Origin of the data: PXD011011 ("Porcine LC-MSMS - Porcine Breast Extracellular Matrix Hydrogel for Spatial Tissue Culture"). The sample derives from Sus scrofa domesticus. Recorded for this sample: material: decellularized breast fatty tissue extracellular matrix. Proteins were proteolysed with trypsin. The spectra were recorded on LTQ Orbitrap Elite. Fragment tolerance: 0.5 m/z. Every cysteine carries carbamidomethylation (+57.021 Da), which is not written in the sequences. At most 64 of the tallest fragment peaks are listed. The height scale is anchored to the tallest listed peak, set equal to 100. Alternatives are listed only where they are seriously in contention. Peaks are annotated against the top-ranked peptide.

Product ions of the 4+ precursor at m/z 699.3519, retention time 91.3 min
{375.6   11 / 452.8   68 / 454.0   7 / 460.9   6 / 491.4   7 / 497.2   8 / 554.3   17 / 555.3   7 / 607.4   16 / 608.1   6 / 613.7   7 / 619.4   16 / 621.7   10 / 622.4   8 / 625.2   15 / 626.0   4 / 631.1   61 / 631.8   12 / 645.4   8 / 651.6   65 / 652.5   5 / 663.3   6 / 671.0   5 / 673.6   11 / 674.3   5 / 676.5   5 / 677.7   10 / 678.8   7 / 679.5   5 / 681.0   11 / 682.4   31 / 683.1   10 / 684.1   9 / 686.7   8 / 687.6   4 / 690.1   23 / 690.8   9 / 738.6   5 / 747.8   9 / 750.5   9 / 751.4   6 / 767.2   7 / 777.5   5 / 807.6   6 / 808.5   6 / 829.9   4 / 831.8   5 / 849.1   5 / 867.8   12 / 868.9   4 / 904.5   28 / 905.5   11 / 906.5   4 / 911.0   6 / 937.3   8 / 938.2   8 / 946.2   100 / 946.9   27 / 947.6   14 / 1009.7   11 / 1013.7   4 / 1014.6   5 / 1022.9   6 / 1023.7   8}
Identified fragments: 946.2 -> b20(2+), 452.8 -> y10(2+), 631.1 -> b20(3+), 682.4 -> b22(3+), 904.5 -> y10, 554.3 -> y6, 607.4 -> b6, 947.6 -> b10, 867.8 -> y28(3+) or y19(2+), 905.5 -> y10 M+1, 1009.7 -> y22(2+), 673.6 -> y22(3+), 750.5 -> y8, 747.8 -> b24(3+), 555.3 -> y6 M+1, 807.6 -> y9, 777.5 -> b8
Proposed peptides:
* GHNGLQGLP[+15.9949]GLAGHHGDQGAPGPVGPAGPR, probability 0.40